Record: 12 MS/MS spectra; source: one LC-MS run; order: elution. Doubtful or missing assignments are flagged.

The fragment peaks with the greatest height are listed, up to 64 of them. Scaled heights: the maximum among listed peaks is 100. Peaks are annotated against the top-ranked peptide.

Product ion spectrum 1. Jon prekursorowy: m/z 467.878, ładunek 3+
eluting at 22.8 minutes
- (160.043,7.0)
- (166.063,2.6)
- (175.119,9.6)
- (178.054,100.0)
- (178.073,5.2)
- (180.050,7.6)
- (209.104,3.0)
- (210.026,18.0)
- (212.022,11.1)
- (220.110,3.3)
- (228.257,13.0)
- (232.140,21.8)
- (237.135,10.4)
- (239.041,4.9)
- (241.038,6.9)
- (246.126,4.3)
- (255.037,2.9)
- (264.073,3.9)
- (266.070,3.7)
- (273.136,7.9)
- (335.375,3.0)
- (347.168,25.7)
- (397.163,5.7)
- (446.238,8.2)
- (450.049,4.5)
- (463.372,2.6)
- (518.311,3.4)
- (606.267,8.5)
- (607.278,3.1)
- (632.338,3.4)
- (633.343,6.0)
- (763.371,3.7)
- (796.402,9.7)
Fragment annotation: {"175.119": "y1 +R", "232.140": "y2 +G", "347.168": "y3 +D", "446.238": "y4 +V", "606.267": "y5 +C[Carbamidomethyl]", "237.135": "b2 +VH", "397.163": "b3 +C[Carbamidomethyl]"}
Likeliest peptide: VHC[Carbamidomethyl]INGNC[Carbamidomethyl]VDGR via the M+1 peak [near certain, 98%]
Neutral mass: 1400.612 Da (M+1 peak)

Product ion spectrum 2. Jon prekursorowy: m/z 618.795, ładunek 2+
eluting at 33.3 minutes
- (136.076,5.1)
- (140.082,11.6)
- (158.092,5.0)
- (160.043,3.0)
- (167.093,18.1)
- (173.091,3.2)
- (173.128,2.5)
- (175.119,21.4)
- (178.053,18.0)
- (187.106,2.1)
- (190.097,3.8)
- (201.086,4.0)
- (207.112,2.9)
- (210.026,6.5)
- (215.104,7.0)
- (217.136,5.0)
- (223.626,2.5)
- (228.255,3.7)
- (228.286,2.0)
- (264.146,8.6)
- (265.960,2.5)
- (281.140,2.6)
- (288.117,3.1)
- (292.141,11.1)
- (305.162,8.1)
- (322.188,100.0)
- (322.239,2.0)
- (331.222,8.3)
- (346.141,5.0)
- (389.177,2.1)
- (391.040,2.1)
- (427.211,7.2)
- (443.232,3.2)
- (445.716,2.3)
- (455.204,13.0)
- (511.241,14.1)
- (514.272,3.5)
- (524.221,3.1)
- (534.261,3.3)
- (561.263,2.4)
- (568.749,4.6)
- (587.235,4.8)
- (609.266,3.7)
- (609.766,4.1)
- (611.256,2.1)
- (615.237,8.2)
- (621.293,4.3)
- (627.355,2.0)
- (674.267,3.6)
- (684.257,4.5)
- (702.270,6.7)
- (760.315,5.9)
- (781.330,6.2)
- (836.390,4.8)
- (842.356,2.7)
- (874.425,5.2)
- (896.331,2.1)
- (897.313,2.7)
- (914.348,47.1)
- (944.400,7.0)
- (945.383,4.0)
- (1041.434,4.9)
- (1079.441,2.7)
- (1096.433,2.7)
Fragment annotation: {"175.119": "y1 +R", "331.222": "y2 +R", "561.263": "y4 +DD", "389.177": "y6²⁺ +TD", "445.716": "y7²⁺ +I", "511.241": "y8²⁺ +M", "568.749": "y9²⁺ +D", "215.104": "b2 +VD", "346.141": "b3 +M", "158.092": "y1-NH3", "760.315": "y6-NH3", "187.106": "a2", "609.766": "p-NH3²⁺"}
Likeliest peptide: VDMITDDDRR via the M+1 peak [very likely, 90%]
Neutral mass: 1235.575 Da (M+1 peak)

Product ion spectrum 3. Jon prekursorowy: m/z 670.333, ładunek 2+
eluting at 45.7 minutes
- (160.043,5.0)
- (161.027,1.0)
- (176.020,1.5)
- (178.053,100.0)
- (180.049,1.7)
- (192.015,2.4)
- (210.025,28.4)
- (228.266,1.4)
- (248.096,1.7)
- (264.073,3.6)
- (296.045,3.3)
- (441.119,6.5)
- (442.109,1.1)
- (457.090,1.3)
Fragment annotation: none made
Likeliest peptide: KDESLVEAYER via the M+1 peak [long shot, 30%]; or other [likely, 70%]
Neutral mass: 1338.651 Da (M+1 peak)

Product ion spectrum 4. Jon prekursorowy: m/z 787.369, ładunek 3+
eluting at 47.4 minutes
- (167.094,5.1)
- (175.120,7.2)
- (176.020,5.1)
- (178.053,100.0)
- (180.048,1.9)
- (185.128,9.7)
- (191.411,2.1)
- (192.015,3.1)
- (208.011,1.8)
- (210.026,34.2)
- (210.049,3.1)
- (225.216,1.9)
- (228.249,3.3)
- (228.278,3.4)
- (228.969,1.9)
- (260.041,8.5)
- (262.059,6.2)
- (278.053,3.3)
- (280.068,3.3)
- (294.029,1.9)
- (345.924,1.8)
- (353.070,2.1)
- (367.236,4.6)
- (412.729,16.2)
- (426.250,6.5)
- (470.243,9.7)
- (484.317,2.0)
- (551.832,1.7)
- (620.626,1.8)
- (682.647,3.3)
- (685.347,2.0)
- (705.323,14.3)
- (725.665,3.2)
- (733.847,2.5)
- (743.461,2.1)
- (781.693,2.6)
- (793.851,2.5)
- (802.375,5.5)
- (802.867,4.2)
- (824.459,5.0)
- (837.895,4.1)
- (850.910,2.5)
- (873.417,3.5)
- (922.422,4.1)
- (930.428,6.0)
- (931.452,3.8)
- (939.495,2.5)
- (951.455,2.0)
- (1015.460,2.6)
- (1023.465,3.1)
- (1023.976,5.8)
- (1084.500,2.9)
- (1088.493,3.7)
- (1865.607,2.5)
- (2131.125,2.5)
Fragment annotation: {"824.459": "y8", "412.729": "y8²⁺", "733.847": "y14²⁺", "802.375": "y15²⁺ +H", "837.895": "y16²⁺ +A", "873.417": "y17²⁺ +A", "930.428": "y18²⁺ +N", "1023.465": "y19²⁺ +W", "725.665": "y20³⁺ +E", "185.128": "b2 +AL", "685.347": "b6", "793.851": "y15-NH3²⁺"}
Likeliest peptide: ALEWNAAHPEEDDGGQRPPGRG via the M+1 peak [very likely, 85%]; or other [long shot, 15%]
Neutral mass: 2359.085 Da (M+1 peak)

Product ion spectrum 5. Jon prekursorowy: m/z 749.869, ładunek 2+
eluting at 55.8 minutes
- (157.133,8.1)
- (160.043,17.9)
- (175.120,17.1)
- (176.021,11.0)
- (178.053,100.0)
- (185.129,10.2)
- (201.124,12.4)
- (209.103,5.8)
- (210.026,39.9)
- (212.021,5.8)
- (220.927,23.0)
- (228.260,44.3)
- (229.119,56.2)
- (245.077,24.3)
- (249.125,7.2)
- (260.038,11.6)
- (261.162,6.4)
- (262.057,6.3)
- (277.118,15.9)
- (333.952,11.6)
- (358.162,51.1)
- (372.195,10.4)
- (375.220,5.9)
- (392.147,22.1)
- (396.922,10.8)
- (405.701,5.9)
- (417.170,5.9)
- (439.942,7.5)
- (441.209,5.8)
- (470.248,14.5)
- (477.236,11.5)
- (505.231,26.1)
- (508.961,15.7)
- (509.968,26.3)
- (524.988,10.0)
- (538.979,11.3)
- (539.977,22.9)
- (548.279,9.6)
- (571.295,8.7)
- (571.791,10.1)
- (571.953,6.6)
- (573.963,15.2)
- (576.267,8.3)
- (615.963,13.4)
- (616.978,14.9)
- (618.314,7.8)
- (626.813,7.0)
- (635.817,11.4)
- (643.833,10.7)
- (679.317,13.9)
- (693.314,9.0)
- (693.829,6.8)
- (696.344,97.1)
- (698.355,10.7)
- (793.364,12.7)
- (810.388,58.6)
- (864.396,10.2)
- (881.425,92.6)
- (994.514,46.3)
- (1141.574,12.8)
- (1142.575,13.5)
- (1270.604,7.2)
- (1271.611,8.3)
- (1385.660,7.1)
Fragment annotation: {"175.120": "y1 +R", "470.248": "y3 +TH[Carbamidomethyl]", "696.344": "y5 +PE", "810.388": "y6 +N", "405.701": "y6²⁺", "881.425": "y7 +A", "441.209": "y7²⁺", "994.514": "y8 +L", "1141.574": "y9 +F", "571.295": "y9²⁺", "1270.604": "y10 +E", "635.817": "y10²⁺", "1385.660": "y11 +D", "693.314": "y11²⁺", "229.119": "b2 +LD", "358.162": "b3 +E", "505.231": "b4 +F", "618.314": "b5 +L", "679.317": "y5-NH3", "793.364": "y6-NH3", "864.396": "y7-NH3", "626.813": "y10-H2O²⁺", "201.124": "a2", "477.236": "a4", "157.133": "int(LA-CO)", "185.129": "int(LA)", "245.077": "int(DE)", "249.125": "int(EF-CO)", "261.162": "int(FL)", "277.118": "int(EF)", "392.147": "int(DEF)", "1142.575": "y9 iso1", "1271.611": "y10 iso1"}
Likeliest peptide: LDEFLANPETH[Carbamidomethyl]R [likely, 75%]; or other [long shot, 25%]
Neutral mass: 1497.723 Da

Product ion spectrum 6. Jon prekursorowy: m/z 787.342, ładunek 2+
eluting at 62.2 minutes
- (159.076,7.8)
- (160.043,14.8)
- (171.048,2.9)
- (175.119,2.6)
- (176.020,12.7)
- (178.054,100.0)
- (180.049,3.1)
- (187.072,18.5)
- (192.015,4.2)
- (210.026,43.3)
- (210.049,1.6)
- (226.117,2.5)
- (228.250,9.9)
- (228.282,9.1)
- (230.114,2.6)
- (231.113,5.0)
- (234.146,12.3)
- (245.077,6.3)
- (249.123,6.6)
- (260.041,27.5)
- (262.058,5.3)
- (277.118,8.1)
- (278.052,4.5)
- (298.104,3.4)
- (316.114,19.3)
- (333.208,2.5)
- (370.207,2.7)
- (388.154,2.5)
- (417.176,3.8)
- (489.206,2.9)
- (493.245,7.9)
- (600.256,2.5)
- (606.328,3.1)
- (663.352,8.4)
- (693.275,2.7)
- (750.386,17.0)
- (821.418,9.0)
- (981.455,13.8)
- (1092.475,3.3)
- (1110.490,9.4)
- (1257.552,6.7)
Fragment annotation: {"234.146": "y2 +SK", "333.208": "y3 +V", "493.245": "y4 +C[Carbamidomethyl]", "606.328": "y5 +L", "663.352": "y6 +G", "750.386": "y7 +S", "821.418": "y8 +A", "981.455": "y9 +C[Carbamidomethyl]", "1110.490": "y10 +E", "1257.552": "y11 +F", "187.072": "b2 +AD", "316.114": "b3 +E", "1092.475": "y10-H2O", "298.104": "b3-H2O", "159.076": "a2"}
Likeliest peptide: ADEFEC[Carbamidomethyl]ASGLC[Carbamidomethyl]VSK via the M+1 peak [near certain, 99%]
Neutral mass: 1572.669 Da (M+1 peak)

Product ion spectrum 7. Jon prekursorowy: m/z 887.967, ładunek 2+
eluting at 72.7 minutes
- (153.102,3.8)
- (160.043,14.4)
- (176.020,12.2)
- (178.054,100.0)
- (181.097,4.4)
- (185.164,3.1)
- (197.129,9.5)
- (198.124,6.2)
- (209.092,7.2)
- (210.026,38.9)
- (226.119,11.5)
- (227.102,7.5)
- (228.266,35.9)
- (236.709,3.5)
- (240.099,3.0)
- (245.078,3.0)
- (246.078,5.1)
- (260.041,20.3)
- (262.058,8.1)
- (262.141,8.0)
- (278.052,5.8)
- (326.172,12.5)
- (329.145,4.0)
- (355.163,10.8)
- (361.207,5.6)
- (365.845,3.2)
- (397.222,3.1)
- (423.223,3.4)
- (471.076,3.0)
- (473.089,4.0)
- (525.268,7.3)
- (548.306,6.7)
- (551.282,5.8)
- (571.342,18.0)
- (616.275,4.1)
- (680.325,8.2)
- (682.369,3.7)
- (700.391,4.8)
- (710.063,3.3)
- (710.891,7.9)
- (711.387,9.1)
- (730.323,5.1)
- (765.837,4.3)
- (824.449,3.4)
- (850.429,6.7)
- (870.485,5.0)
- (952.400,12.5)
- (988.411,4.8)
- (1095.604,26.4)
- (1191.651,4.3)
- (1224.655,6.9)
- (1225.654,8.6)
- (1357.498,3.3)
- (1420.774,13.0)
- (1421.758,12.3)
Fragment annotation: {"262.141": "y2 +DK", "361.207": "y3 +V", "571.342": "y5 +PI", "700.391": "y6 +E", "870.485": "y8 +AV", "1095.604": "y10 +PQ", "548.306": "y10²⁺", "1224.655": "y11 +E", "1420.774": "y13 +PV", "710.891": "y13²⁺", "226.119": "b2 +[Carbamidomethyl]-AP", "355.163": "b3 +E", "551.282": "b5 +PV", "680.325": "b6 +E", "682.369": "y6-H2O", "198.124": "a2", "326.172": "int(EPV)", "423.223": "int(PEPV)", "525.268": "int(PQAVE)", "711.387": "y13²⁺ iso1", "1225.654": "y11 iso1"}
Likeliest peptide: [Carbamidomethyl]-APEPVEPQAVEPIVDK [likely, 70%]; or other [long shot, 30%]
Neutral mass: 1773.919 Da

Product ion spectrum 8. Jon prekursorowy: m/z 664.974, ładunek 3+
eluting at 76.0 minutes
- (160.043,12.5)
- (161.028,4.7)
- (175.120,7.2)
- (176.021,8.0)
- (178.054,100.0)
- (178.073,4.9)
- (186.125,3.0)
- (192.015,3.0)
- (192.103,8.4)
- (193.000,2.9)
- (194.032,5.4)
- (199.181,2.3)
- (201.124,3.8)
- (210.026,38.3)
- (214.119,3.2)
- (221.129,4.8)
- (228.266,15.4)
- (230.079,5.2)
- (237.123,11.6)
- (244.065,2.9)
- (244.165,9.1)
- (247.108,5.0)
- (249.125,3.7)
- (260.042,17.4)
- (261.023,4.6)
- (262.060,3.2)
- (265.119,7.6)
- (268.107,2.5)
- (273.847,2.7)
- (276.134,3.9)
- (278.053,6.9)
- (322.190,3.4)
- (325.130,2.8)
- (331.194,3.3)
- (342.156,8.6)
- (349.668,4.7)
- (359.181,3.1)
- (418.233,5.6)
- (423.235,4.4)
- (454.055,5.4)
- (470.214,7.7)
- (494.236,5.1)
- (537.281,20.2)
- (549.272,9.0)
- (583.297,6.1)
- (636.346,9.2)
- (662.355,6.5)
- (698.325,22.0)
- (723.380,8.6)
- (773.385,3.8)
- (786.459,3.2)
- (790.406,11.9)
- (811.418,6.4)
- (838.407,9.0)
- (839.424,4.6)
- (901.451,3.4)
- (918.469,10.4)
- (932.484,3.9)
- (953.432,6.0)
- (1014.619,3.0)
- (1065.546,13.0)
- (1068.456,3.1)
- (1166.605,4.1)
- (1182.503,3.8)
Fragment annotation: {"175.120": "y1 +R", "322.190": "y2 +F", "423.235": "y3 +T", "537.281": "y4 +N", "636.346": "y5 +V", "723.380": "y6 +S", "838.407": "y7 +D", "953.432": "y8 +D", "1068.456": "y9 +D", "1182.503": "y10 +N", "342.156": "b2 +[Carbamidomethyl]-FH", "470.214": "b3 +Q", "583.297": "b4 +L", "698.325": "b5 +D", "349.668": "b5²⁺", "811.418": "b6 +I", "494.236": "int(HQLD)"}
Likeliest peptide: [Carbamidomethyl]-FHQLDINDDDSVNTFR [toss-up, 50%]; or FH[Carbamidomethyl]QLDINDDDSVNTFR [long shot, 25%]; or other [long shot, 25%]
Localization is not certain.
Neutral mass: 1991.900 Da

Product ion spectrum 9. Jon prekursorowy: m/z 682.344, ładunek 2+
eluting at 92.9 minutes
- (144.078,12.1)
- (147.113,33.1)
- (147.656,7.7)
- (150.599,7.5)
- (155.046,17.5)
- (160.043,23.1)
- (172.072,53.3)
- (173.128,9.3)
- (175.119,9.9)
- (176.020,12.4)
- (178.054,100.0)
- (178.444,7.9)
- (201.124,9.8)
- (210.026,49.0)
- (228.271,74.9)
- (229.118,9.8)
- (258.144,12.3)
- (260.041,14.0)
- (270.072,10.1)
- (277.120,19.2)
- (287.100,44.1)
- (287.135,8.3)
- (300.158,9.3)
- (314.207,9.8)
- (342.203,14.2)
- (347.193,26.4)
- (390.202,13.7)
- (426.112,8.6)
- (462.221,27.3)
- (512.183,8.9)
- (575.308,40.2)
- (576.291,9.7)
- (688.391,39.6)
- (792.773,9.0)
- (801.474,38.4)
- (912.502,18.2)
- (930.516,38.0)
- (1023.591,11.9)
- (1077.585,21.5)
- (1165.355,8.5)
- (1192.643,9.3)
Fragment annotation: {"147.113": "y1 +K", "347.193": "y3 +AE", "462.221": "y4 +D", "575.308": "y5 +L", "688.391": "y6 +L", "801.474": "y7 +L", "930.516": "y8 +E", "1077.585": "y9 +F", "172.072": "b2 +NG", "287.100": "b3 +D", "258.144": "y2-H2O", "912.502": "y8-H2O", "155.046": "b2-NH3", "270.072": "b3-NH3", "144.078": "a2", "201.124": "int(LD-CO)", "229.118": "int(LD)", "277.120": "int(FE)", "300.158": "int(LDA)", "342.203": "int(LLD)", "390.202": "int(FEL)"}
Likeliest peptide: NGDFELLLDAEK [near certain, 99%]
Neutral mass: 1362.673 Da

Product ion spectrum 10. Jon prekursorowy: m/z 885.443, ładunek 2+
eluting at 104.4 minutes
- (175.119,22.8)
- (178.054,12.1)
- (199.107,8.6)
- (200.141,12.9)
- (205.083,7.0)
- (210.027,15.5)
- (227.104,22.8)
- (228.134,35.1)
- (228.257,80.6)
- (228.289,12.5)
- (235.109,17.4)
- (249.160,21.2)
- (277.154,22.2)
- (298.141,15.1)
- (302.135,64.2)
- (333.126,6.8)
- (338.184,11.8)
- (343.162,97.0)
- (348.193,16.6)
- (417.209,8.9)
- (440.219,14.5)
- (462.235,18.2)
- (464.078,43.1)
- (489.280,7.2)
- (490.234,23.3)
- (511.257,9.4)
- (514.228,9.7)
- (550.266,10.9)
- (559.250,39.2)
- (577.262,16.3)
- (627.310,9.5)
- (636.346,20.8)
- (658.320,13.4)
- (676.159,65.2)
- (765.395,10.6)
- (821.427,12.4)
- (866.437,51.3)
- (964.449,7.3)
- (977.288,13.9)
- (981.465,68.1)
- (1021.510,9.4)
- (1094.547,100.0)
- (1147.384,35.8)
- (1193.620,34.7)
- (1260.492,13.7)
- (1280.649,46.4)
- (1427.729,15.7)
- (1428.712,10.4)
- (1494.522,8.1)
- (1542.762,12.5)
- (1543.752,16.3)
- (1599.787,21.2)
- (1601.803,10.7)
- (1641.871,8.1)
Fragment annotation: {"175.119": "y1 +R", "489.280": "y4 +SNI", "636.346": "y5 +F", "765.395": "y6 +E", "866.437": "y7 +T", "981.465": "y8 +D", "1094.547": "y9 +I", "1193.620": "y10 +V", "1280.649": "y11 +S", "1427.729": "y12 +F", "1542.762": "y13 +D", "228.134": "b2 +[Carbamidomethyl]-LG", "343.162": "b3 +D", "490.234": "b4 +F", "577.262": "b5 +S", "964.449": "y8-NH3", "559.250": "b5-H2O", "658.320": "b6-H2O", "200.141": "a2", "462.235": "a4", "235.109": "int(FS)"}
Likeliest peptide: [Carbamidomethyl]-LGDFSVIDTEFSNIR [likely, 75%]; or other [long shot, 25%]
Neutral mass: 1768.871 Da

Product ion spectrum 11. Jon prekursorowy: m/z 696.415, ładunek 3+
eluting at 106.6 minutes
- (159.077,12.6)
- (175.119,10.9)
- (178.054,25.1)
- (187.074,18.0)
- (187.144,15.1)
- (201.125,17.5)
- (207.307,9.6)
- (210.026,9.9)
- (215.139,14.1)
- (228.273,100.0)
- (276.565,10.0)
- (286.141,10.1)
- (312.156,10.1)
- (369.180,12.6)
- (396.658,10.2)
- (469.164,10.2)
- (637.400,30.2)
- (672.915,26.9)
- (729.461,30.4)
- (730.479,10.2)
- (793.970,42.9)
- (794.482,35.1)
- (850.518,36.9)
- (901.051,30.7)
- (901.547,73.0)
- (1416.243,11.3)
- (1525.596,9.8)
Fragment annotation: {"175.119": "y1 +R", "637.400": "y11²⁺", "672.915": "y12²⁺ +A", "729.461": "y13²⁺ +I", "793.970": "y14²⁺ +E", "850.518": "y15²⁺ +I", "901.051": "y16²⁺ +T", "187.074": "b2 +DA", "286.141": "b3 +V", "369.180": "b4-H2O", "159.077": "a2", "187.144": "int(TI-CO)", "201.125": "int(VT)", "215.139": "int(TI)", "901.547": "y16²⁺ iso1"}
Likeliest peptide: DAVTIEIAPHGLLQAILRR via the M+1 peak [very likely, 90%]
Neutral mass: 2086.223 Da (M+1 peak)

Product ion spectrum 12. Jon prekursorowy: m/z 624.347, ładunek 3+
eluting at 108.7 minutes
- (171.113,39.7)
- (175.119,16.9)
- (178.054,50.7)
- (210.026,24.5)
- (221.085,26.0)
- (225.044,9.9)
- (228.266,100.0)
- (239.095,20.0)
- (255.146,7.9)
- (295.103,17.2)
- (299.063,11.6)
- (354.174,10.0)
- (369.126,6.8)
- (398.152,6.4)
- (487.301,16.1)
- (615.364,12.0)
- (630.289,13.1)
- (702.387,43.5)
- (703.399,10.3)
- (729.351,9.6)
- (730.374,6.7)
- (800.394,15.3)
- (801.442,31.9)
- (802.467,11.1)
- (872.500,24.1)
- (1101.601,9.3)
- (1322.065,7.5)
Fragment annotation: {"175.119": "y1 +R", "487.301": "y4 +ALQ", "615.364": "y5 +Q", "702.387": "y6 +S", "872.500": "y8 +AV", "171.113": "b2 +AV"}
Likeliest peptide: AVVPGAGAFEVAVSQALQR via the M+1 peak [very likely, 90%]
Neutral mass: 1870.019 Da (M+1 peak)

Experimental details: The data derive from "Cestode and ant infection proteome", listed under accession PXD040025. The biological source of the sample is Temnothorax nylanderi. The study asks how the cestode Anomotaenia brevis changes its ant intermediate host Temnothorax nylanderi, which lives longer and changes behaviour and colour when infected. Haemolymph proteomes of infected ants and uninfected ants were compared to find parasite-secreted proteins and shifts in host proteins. Proteolytic enzyme: trypsin. The peptide ions were fragmented by HCD; the mass spectrometer was Q Exactive HF.